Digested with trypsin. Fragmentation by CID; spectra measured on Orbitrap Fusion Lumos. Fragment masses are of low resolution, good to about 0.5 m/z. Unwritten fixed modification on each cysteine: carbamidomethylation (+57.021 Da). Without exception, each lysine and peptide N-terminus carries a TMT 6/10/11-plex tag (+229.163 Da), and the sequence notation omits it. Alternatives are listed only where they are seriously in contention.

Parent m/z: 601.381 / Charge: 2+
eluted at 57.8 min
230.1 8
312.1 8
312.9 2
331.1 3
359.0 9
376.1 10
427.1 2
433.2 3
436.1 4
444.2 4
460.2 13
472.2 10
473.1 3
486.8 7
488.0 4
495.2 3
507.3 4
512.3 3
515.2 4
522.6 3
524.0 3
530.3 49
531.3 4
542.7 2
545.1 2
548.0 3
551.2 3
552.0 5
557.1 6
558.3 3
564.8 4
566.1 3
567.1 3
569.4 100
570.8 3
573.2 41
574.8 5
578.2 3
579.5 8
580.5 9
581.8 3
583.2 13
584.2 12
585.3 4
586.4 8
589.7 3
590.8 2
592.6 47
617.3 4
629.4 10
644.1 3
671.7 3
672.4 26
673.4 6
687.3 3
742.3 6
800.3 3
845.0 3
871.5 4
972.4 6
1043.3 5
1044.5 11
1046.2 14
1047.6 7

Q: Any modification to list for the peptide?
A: No.

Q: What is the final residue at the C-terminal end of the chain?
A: Lysine, written K.

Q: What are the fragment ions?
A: y1 = 376.1; y2 = 433.2; y3 = 530.3; y4 = 629.4; y6 = 871.5; b1 = 331.1; b2 = 460.2; b3 = 573.2; b4 = 672.4; y3-H2O = 512.3; prec-H2O 2+ = 592.6; y3 13C = 531.3; b4 13C = 673.4

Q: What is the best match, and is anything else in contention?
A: TEIVPGK
Conf.: 99%